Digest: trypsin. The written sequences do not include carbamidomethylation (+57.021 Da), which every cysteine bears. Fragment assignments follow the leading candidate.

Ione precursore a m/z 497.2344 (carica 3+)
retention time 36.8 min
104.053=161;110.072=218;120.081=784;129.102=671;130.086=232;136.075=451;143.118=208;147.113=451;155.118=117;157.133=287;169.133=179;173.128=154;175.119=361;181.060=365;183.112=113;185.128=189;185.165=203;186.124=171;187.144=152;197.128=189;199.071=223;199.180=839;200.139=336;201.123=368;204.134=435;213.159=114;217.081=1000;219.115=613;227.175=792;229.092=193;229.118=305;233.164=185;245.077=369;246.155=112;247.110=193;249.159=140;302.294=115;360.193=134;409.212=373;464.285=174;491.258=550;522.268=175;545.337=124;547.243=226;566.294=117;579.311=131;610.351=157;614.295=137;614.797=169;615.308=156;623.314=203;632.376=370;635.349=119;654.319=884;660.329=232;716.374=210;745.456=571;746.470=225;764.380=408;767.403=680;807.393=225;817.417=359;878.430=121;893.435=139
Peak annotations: {"110.072": "imm H", "120.081": "imm F", "129.102": "y1-H2O", "130.086": "y1-NH3", "147.113": "y1", "186.124": "y2-H2O", "204.134": "y2", "217.081": "a2", "245.077": "b2", "409.212": "y7²⁺", "464.285": "y4", "566.294": "y10²⁺", "579.311": "y5", "614.797": "y11-NH3²⁺", "623.314": "y11²⁺", "716.374": "y6", "817.417": "y7"}
Top candidate: DENNSITHDFIGK 99%
PTMs: none
Molecular formula: C63H96N18O24
Calculated monoisotopic mass: 1488.6845 Da
Precursor error: -2.1 ppm
Explained intensity: 31%
Cleavages seen: 8 of 12
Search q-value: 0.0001